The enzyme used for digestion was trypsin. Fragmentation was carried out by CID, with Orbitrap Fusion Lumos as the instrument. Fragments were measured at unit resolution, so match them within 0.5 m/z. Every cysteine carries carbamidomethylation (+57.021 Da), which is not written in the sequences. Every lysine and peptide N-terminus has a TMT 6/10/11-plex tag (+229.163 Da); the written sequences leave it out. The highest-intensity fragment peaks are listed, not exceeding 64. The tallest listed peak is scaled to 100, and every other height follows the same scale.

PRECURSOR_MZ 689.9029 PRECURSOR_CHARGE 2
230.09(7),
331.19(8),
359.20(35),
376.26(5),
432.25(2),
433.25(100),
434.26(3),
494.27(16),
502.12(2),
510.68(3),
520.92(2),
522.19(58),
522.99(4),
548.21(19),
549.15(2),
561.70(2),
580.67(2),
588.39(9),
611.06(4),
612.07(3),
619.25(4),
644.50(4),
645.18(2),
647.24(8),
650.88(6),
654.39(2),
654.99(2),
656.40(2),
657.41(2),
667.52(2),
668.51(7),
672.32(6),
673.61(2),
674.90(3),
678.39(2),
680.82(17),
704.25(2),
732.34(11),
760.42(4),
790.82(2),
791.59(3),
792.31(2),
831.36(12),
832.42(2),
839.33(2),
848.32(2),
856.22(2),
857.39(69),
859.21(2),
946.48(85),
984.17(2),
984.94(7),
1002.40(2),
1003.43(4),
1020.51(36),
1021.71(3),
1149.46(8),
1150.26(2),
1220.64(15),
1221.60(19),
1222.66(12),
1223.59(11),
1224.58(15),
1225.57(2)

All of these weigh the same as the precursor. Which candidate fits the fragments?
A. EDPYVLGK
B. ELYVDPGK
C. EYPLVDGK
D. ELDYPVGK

Choice C (EYPLVDGK). Matched b and y ions by option: 8 for A, 8 for B, 15 for C and 8 for D.

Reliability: very strong
Matched peaks: 433.25 -> y2, 946.48 -> b6, 857.39 -> y6, 522.19 -> b2, 1020.51 -> y7, 359.20 -> b1, 548.21 -> y3, 680.82 -> precursor-H2O 2+, 494.27 -> a2, 831.36 -> b5, 732.34 -> b4, 331.19 -> a1, 647.24 -> y4, 376.26 -> y1, 760.42 -> y5, 1003.43 -> b7, 619.25 -> b3, 522.99 -> b2 isotope, 434.26 -> y2 isotope, 1021.71 -> y7 isotope, 510.68 -> y7 2+, 704.25 -> a4, 832.42 -> b5 isotope, 549.15 -> y3 isotope